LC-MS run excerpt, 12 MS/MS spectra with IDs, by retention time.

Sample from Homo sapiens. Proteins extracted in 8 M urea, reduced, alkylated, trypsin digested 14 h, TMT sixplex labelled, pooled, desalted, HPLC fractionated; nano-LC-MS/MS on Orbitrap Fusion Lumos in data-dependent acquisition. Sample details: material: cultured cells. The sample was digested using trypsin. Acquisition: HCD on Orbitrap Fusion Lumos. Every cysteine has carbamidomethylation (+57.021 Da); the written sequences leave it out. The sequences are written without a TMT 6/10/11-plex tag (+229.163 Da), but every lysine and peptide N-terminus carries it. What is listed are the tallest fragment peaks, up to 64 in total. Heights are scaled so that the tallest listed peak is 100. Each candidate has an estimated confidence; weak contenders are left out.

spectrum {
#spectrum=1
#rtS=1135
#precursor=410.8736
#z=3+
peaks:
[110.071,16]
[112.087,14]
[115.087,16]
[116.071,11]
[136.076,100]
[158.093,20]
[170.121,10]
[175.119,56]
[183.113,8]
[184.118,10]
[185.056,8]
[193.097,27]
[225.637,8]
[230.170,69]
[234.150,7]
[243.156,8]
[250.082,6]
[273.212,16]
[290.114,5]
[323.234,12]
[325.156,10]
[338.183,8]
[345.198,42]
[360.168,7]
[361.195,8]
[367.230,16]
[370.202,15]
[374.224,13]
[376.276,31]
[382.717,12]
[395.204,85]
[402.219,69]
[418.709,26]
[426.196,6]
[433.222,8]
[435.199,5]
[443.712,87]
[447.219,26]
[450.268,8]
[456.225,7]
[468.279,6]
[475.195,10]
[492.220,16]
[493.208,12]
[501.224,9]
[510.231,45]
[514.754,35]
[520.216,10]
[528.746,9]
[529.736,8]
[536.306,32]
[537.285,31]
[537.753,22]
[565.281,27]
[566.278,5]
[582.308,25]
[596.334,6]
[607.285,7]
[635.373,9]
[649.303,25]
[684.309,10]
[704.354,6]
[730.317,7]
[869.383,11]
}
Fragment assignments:
136.076,immonium Y
443.712,y7++
395.204,y3
402.219,b2
230.170,whole tag
175.119,y1
510.231,y4
345.198,b1
537.285,a3
565.281,b3
447.219,b6++
418.709,b5++
649.303,y5-NH3
158.093,y1-NH3
492.220,y4-H2O
112.087,immonium R-NH3
374.224,a2
493.208,y4-NH3
869.383,y7-NH3
325.156,y5-NH3++
528.746,b7++
361.195,b4++
338.183,y2
704.354,b4-NH3
435.199,y7-NH3++
Best hit: DGYRDGYR
Assignment confidence: very high
PTMs: only the fixed ones
Precursor error: -0.2 ppm
Order not shown by the fragments: none

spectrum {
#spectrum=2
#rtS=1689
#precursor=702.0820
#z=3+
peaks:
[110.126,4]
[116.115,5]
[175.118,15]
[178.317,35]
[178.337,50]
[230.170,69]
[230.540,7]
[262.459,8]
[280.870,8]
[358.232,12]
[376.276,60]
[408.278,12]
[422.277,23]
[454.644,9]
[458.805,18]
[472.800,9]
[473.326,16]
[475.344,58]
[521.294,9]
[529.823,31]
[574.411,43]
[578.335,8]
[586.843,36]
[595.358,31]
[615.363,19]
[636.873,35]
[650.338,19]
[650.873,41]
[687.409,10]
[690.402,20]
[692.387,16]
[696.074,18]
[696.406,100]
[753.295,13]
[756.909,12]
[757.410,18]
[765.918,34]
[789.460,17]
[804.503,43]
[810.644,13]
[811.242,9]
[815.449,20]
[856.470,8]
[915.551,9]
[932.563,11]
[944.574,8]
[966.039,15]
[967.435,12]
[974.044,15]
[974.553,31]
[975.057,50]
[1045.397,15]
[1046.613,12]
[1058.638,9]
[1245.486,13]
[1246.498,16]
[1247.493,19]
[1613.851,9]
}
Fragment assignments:
696.406,p-NH3+++
230.170,whole tag
376.276,y1
475.344,y2
574.411,y3
804.503,y5
650.873,b7++
586.843,b6++
765.918,b9++
529.823,b5++
422.277,b3++
815.449,b10++
696.074,p-H2O+++
757.410,b9-NH3++
692.387,b8-H2O++
756.909,b9-H2O++
1046.613,y7
932.563,y6
472.800,b4++
1058.638,b5
856.470,b11-NH3++
578.335,b6-NH3++
Best hit: KQQTNNQTEVVK
Assignment confidence: very high
PTMs: only the fixed ones
Precursor error: -0.7 ppm
Order not shown by the fragments: K1-Q3, T8-E9

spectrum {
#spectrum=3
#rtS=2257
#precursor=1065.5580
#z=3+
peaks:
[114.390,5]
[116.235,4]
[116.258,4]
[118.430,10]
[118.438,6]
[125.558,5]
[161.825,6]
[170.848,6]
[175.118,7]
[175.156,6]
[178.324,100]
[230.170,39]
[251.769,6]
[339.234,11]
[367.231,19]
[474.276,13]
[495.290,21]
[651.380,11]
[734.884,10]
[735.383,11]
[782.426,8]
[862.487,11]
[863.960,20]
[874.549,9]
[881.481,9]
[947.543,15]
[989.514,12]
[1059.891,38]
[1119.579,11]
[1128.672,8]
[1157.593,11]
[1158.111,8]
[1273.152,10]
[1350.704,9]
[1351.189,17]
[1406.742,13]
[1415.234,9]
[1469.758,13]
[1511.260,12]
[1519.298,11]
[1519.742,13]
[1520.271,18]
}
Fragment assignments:
230.170,whole tag
1059.891,p-NH3+++
495.290,b2
863.960,b12++
367.231,b1
947.543,y6
474.276,y6++
735.383,y11++ 13C
339.234,a1
1119.579,y8
1157.593,y17++
651.380,b4
734.884,y11++
1350.704,y21++
881.481,b6
782.426,b5
175.118,y1
Best hit: HQGVMVGMGQKDSYVGDEAQSKR
Assignment confidence: high
PTMs: only the fixed ones
Precursor error: -1.9 ppm
Order not shown by the fragments: G3-V4, G7-D12, S13-V15, G16-D17, E18-K22

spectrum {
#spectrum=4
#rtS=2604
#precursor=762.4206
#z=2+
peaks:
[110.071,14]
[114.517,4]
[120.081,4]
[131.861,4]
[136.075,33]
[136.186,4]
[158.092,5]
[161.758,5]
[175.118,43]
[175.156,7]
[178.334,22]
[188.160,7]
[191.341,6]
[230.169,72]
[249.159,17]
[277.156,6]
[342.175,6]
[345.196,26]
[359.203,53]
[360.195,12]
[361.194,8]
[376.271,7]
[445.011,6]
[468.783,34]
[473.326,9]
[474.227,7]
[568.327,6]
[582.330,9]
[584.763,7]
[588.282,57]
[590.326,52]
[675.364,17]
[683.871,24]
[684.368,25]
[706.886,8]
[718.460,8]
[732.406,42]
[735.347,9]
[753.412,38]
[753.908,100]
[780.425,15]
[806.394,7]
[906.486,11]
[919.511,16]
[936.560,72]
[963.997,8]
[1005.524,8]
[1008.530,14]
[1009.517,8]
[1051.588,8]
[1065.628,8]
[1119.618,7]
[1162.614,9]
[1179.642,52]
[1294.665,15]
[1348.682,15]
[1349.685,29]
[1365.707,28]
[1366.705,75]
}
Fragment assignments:
753.908,p-NH3++
230.169,whole tag
936.560,y5
588.282,b4
590.326,y8++
1179.642,y8
175.118,y1
753.412,p-H2O++
468.783,y5++
345.196,b1
675.364,b8++
735.347,b5
582.330,b7++
1162.614,y8-NH3
1051.588,y6
361.194,y2
718.460,y3
806.394,b6
158.092,y1-NH3
120.081,immonium F
Best hit: DGADFAKWR
Assignment confidence: very high
PTMs: only the fixed ones
Precursor error: -2.1 ppm
Order not shown by the fragments: G2-A3

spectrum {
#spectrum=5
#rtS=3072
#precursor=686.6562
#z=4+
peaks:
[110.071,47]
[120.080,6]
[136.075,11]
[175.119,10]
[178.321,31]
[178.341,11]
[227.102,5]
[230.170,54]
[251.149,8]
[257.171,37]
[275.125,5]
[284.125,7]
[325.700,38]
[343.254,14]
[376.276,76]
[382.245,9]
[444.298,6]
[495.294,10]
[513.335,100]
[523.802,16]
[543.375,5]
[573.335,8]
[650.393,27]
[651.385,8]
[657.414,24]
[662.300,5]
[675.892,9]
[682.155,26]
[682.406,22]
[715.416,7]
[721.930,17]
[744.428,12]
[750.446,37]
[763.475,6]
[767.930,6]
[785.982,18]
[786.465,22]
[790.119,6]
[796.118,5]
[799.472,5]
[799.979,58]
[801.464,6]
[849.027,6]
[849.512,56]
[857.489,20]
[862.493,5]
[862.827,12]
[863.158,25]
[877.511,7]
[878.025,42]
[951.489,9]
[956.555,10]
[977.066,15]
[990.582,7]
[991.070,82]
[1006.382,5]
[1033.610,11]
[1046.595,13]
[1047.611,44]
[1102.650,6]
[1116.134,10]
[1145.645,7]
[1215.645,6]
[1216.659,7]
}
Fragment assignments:
513.335,y2
991.070,b15++
376.276,y1
799.979,b11++
849.512,b12++
230.170,whole tag
110.071,immonium H
1047.611,b16++
878.025,b13++
325.700,y3++
750.446,b10++
257.171,y2++
650.393,y3
682.155,p-H2O++++
657.414,b4
786.465,b5
682.406,p-NH3++++
857.489,b6
721.930,b9++
523.802,y7++
343.254,b1
1046.595,y7
744.428,b17+++
1116.134,b17++
495.294,y6++
956.555,b7
382.245,y4++
573.335,y8++
651.385,y10++
251.149,int LH
1145.645,y8
284.125,int GPE
444.298,b2
790.119,b18+++
763.475,y4
543.375,b3
275.125,int HH
227.102,int PE
Best hit: LTVNEAVKEGVVGPELHHK
Assignment confidence: very high
PTMs: only the fixed ones
Precursor error: -1.6 ppm
Order not shown by the fragments: K8-E9, P14-E15

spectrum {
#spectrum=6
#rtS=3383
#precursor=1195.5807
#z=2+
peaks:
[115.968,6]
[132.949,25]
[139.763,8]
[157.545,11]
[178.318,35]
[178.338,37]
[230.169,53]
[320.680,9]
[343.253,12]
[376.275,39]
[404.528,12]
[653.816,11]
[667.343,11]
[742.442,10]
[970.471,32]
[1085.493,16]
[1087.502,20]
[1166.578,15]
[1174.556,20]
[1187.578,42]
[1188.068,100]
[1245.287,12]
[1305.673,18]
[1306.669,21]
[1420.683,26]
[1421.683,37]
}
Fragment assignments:
230.169,whole tag
376.275,y1
1421.683,b10 13C
970.471,y6
1420.683,b10
1306.669,b9 13C
1305.673,b9
1085.493,y7
343.253,b1
667.343,y3
Best hit: LAEQAERYDDMATCMK
Assignment confidence: high
PTMs: only the fixed ones
Precursor error: -0.6 ppm
Order not shown by the fragments: A2-D9, M11-T13, C14-M15

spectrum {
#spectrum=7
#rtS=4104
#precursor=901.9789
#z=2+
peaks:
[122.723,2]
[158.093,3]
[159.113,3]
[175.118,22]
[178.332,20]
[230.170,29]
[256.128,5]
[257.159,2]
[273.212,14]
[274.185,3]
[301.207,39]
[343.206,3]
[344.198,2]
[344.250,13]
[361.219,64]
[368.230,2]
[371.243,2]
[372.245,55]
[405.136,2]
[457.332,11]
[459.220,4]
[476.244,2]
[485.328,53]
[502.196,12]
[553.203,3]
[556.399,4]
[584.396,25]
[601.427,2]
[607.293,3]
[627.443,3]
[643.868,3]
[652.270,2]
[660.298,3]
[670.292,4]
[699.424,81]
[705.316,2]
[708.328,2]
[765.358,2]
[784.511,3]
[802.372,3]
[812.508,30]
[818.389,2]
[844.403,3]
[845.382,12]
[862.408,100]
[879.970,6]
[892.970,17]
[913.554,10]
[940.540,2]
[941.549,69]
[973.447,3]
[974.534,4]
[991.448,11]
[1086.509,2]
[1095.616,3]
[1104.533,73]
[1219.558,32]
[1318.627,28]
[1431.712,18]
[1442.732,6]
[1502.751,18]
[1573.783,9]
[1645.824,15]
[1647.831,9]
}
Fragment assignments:
862.408,y8
699.424,b5
1104.533,y10
941.549,b7
361.219,y3
372.245,b2
485.328,b3
301.207,b1
1219.558,y11
812.508,b6
230.170,whole tag
1318.627,y12
584.396,b4
175.118,y1
1502.751,y14
1431.712,y13
892.970,p-H2O++
273.212,a1
344.250,a2
502.196,int PGTMD
845.382,y8-NH3
457.332,a3
991.448,y9
913.554,a7
1442.732,b12
256.128,int PGT
556.399,a4
459.220,y4-NH3
1095.616,b9
844.403,y8-H2O
607.293,y5
158.093,y1-NH3
343.206,y3-H2O
274.185,y2
973.447,y9-H2O
784.511,a6
765.358,y7
708.328,y6
476.244,y4
257.159,y2-NH3
Best hit: AALVDLEPGTMDSVR
Assignment confidence: very high
PTMs: only the fixed ones
Precursor error: -0.8 ppm
Order not shown by the fragments: none

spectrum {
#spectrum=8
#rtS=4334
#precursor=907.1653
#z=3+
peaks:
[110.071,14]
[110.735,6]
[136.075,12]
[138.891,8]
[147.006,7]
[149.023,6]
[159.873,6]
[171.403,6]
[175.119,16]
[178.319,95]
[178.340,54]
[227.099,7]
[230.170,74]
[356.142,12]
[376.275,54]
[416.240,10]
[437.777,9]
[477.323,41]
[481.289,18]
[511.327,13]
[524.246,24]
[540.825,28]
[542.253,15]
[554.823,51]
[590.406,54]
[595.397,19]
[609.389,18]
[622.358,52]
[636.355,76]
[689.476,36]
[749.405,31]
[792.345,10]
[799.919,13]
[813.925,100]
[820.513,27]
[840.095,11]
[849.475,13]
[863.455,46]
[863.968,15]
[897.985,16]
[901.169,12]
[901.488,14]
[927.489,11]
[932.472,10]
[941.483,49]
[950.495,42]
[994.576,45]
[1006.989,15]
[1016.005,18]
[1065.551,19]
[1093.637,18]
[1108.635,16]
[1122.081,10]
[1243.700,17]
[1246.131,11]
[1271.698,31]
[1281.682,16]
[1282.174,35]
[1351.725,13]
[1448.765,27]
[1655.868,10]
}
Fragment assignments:
813.925,b10++
636.355,b7++
230.170,whole tag
376.275,y1
590.406,y3
554.823,b6++
941.483,b13-H2O++
863.455,b11++
994.576,y7
950.495,b13++
477.323,y2
689.476,y4
1271.698,b7
749.405,b9++
820.513,y5
1448.765,y11
1065.551,b15++
481.289,b5++
1093.637,y8
1016.005,b14++
1243.700,a7
1108.635,b6
897.985,b12-H2O++
1006.989,b14-H2O++
901.488,p-NH3+++
1351.725,y10
136.075,immonium Y
901.169,p-H2O+++
356.142,int PEE
416.240,b2
1122.081,b16++
437.777,b4++
Best hit: GETKSFYPEEVSSMVLTK
Assignment confidence: very high
PTMs: only the fixed ones
Precursor error: -0.7 ppm
Order not shown by the fragments: G1-E2, T3-K4

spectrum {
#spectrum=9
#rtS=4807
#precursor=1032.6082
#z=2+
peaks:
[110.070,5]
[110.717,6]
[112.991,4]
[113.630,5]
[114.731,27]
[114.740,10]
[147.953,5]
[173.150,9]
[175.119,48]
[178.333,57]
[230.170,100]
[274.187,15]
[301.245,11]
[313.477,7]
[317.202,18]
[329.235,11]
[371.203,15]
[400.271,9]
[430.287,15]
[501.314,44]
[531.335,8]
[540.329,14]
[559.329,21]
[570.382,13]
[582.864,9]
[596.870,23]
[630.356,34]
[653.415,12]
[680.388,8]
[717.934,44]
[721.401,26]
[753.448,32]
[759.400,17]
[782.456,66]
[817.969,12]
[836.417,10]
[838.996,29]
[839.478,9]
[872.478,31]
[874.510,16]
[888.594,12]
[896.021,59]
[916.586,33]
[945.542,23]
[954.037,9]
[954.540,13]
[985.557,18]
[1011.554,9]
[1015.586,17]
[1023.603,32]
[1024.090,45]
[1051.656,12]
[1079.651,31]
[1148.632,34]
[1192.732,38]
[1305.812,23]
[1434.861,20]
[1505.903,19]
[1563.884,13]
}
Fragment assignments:
230.170,whole tag
782.456,b9++
896.021,b11++
175.119,y1
1024.090,p-NH3++
501.314,y4
717.934,b8++
1192.732,b6
1148.632,y9
630.356,y5
916.586,b4
1023.603,p-H2O++
753.448,y10++
1079.651,b5
872.478,y7
838.996,b10++
596.870,b6++
1305.812,b7
559.329,b3
1434.861,b8
317.202,b1
759.400,y6
874.510,y12++
430.287,b2
371.203,y3-NH3
274.187,y2
653.415,b7++
1051.656,a5
888.594,a4
817.969,y11++
531.335,a3
Best hit: SLEKYIIEELNVR
Assignment confidence: very high
PTMs: only the fixed ones
Precursor error: -0.7 ppm
Order not shown by the fragments: none

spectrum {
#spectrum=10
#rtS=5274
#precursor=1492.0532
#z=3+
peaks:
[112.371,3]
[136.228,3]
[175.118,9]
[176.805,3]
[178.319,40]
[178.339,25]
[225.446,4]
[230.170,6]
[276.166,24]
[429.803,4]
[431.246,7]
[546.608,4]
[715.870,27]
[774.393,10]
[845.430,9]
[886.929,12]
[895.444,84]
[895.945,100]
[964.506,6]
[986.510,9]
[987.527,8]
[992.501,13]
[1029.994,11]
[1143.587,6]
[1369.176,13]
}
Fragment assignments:
895.945,y16++ 13C
895.444,y16++
715.870,y13++
276.166,y2
992.501,b8
886.929,y16-NH3++
1029.994,y19++
774.393,b6
845.430,b7
175.118,y1
431.246,b2
230.170,whole tag
964.506,a8
Best hit: SNTGGQAFPQCVFDHWQILPGDPFDNSSRPSQVVAETR
Assignment confidence: high
PTMs: only the fixed ones
Precursor error: -0.5 ppm
Order not shown by the fragments: S1-N2, T3-Q6, P9-L19, P20-D22, P23-D25, N26-E36

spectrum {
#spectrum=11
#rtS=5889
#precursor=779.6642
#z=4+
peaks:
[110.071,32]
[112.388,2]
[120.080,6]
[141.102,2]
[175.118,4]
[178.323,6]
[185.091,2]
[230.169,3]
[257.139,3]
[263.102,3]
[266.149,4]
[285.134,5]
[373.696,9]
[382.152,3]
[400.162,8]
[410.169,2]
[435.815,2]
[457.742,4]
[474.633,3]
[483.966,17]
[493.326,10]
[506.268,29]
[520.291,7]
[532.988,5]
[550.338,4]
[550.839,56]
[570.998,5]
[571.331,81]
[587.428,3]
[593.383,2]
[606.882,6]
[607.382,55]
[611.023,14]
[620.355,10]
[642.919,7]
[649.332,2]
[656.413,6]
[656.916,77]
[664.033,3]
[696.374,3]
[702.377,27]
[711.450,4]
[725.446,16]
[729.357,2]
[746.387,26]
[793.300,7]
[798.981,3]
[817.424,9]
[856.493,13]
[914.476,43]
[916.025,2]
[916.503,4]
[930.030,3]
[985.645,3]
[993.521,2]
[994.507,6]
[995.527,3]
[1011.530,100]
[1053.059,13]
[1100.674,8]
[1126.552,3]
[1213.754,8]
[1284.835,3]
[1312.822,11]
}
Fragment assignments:
1011.530,y9
571.331,b11+++
656.916,b8++
550.839,b6++
607.382,b7++
914.476,y8
110.071,immonium H
506.268,y9++
702.377,b14+++
746.387,y6
483.966,b9+++
725.446,b9++
1053.059,b14++
856.493,b11++
1312.822,b8
620.355,b12+++
493.326,b5++
373.696,y6++
817.424,y7
400.162,int HFD
1213.754,b7
1100.674,b6
520.291,y4
120.080,immonium F
994.507,y9-NH3
532.988,b10+++
285.134,int HF
457.742,y8++
175.118,y1
266.149,int PPA
664.033,b13+++
930.030,b12++
263.102,int FD
1126.552,y10
1284.835,a8
798.981,b10++
257.139,int HF-CO
985.645,b5
230.169,whole tag
587.428,b1
410.169,int FDF
649.332,y5
993.521,y9-H2O
729.357,y6-NH3
435.815,b4++
Best hit: KLGIDDLVHFDFMDPPAPETLMR
Assignment confidence: very high
PTMs: only the fixed ones
Precursor error: -0.4 ppm
Order not shown by the fragments: L2-I4, T20-M22

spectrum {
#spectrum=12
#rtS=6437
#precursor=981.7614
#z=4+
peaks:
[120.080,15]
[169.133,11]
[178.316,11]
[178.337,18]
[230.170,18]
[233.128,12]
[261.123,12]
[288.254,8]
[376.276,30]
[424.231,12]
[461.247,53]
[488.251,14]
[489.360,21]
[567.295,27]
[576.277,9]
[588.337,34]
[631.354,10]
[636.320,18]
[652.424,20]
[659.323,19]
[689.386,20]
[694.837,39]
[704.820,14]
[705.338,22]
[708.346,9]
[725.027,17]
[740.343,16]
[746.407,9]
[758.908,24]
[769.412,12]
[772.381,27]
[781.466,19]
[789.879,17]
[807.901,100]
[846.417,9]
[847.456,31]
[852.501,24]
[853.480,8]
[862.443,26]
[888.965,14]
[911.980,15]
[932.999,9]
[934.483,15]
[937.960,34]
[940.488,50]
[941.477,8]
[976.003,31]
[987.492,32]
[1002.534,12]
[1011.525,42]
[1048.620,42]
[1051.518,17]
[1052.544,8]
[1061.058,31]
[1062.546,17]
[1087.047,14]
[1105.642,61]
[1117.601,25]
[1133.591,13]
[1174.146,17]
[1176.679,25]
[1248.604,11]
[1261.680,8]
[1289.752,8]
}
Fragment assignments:
461.247,y4
588.337,b3
847.456,b6
689.386,b4
230.170,whole tag
1062.546,b8
934.483,b7
120.080,immonium F
1133.591,b9
1248.604,b10
746.407,b5
Best hit: NMITGTSQADCAVLIVAAGVGEFEAGISKNGQTR
Assignment confidence: high
PTMs: only the fixed ones
Precursor error: -3.1 ppm
Order not shown by the fragments: N1-I3, C11-N30, G31-R34